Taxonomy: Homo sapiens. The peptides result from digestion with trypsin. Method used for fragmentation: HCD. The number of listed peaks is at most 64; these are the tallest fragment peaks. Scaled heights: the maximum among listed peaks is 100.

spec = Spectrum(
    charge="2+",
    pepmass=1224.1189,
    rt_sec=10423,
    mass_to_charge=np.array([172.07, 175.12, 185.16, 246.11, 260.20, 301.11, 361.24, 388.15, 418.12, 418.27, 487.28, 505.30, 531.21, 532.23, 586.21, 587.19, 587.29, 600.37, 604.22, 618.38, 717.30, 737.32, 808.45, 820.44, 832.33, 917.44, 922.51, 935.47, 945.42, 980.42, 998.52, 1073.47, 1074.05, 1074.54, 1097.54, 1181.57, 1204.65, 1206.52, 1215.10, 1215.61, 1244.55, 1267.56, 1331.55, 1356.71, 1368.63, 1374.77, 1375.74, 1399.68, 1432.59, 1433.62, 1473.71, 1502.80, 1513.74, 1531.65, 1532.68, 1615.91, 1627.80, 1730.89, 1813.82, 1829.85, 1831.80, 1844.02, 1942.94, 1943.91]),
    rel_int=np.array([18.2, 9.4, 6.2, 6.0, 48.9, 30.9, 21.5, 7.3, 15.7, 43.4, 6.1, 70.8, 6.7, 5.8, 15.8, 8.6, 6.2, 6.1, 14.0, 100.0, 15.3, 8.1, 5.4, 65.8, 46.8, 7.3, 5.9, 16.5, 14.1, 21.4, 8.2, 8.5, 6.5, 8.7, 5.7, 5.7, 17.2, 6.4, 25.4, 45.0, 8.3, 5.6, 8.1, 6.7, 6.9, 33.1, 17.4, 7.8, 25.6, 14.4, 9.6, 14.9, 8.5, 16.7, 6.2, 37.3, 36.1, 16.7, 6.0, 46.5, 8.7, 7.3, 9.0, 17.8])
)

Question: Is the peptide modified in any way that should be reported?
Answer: No, nothing to report.

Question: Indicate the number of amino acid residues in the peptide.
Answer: Its length is 23 residues.

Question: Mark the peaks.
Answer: y2 at 260.20 | y3 at 361.24 | y4 at 418.27 | y5 at 505.30 | y6 at 618.38 | y8 at 820.44 | y9 at 935.47 | y11 at 1204.65 | y13 at 1374.77 | y15 at 1615.91 | y15 2+ at 808.45 | y17 at 1844.02 | y17 2+ at 922.51 | y20 2+ at 1074.05 | b2 at 172.07 | b3 at 301.11 | b4 at 388.15 | b6 at 604.22 | b7 at 717.30 | b8 at 832.33 | b9 at 945.42 | b10 at 1073.47 | b13 at 1399.68 | b15 at 1627.80 | b17 at 1829.85 | b18 at 1942.94 | y5-H2O at 487.28 | y6-H2O at 600.37 | b6-H2O at 586.21 | b6-NH3 at 587.19 | prec-H2O 2+ at 1215.10 | prec-NH3 2+ at 1215.61 | SGT internal at 246.11

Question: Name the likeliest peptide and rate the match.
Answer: NGESSELDLQGIRIDSDISGTLK
Certainty: 0.99
Could also be: none